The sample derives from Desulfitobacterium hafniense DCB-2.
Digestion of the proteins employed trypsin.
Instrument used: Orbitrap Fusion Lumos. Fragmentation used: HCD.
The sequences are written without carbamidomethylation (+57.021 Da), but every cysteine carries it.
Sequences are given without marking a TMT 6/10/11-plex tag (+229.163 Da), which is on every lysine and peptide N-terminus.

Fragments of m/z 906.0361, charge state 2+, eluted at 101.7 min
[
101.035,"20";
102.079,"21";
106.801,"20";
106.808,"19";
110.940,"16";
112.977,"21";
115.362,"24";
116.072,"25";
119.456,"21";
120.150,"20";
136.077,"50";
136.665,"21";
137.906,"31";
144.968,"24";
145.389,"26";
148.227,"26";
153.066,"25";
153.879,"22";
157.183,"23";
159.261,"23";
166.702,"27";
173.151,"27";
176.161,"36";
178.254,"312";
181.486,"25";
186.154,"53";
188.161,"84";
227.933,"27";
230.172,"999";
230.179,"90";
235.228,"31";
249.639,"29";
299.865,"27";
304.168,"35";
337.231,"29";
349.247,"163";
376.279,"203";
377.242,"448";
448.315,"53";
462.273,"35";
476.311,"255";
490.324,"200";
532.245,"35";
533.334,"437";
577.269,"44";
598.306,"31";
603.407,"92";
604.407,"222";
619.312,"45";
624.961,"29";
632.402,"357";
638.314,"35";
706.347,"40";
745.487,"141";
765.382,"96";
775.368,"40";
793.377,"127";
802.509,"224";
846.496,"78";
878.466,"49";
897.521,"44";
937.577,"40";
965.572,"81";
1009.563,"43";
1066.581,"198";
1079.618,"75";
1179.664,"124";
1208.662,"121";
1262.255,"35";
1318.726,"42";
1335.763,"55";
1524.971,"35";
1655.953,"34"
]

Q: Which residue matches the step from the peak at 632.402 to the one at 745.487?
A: The gap amounts to 113.085; the matching residue is leucine or isoleucine (L/I) at residue mass 113.084.

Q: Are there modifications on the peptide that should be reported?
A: No modification to report.

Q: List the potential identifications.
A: FVGVLGYNEINK
Confidence: very strong, 99%

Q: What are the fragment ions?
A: 230.172 is whole tag | 377.242 is b1 | 533.334 is b3 | 632.402 is b4 | 476.311 is b2 | 802.509 is b6 | 604.407 is a4 | 376.279 is y1 | 490.324 is y2 | 1066.581 is y7 | 349.247 is a1 | 745.487 is b5 | 1179.664 is y8 | 1208.662 is b9 | 603.407 is y3 | 965.572 is b7 | 846.496 is y5 | 1079.618 is b8 | 1335.763 is y10 | 448.315 is a2 | 136.077 is imm Y | 897.521 is prec-17^2 | 1009.563 is y6 | 1318.726 is y10-17 | 937.577 is a7

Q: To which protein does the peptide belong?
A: Methyl-accepting chemotaxis sensory transducer with Cache sensor (Dhaf_1328, B8G266), residues 261 to 272.

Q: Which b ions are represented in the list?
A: b1, b2, b3, b4, b5, b6, b7, b8 and b9.

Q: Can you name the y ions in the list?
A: y1, y2, y3, y5, y6, y7, y8 and y10.